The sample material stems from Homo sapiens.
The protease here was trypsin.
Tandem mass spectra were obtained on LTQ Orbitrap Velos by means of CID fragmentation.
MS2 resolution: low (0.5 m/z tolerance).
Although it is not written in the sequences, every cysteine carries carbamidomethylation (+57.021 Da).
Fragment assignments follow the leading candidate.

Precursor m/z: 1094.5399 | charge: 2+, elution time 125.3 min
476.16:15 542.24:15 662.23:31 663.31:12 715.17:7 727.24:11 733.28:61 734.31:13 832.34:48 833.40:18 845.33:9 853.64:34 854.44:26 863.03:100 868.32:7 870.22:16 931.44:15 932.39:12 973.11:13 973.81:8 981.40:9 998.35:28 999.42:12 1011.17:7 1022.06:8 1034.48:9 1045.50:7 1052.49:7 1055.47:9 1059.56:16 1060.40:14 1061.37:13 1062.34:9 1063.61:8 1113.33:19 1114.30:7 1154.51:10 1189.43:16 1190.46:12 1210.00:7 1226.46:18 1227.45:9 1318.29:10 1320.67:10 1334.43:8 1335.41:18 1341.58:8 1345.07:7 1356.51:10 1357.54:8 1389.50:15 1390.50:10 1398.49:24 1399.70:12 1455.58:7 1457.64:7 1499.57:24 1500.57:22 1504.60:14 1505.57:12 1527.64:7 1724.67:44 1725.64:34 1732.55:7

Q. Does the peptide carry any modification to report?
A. Yes, the peptide carries a heavy SILAC label on R21.

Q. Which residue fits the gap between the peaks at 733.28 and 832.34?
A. Difference 99.06, in line with valine (V) (residue mass 99.07).

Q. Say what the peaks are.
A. 476.16 y4 | 662.23 y6 | 663.31 y6 M+1 | 715.17 y7-H2O | 733.28 y7 | 734.31 y7 M+1 | 832.34 y8 | 833.40 y8 M+1 | 931.44 y9 | 981.40 b10-H2O | 1045.50 y20++ | 1189.43 y11 | 1190.46 y11 M+1 | 1356.51 b13 | 1357.54 b13 M+1 | 1389.50 y13 | 1390.50 y13 M+1 | 1455.58 b14 | 1504.60 y14 | 1505.57 y14 M+1

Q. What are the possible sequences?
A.
#1 VLAATDLDAEEEVVAGEFGSR(+10) - 99%

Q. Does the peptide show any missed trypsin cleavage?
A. None were missed.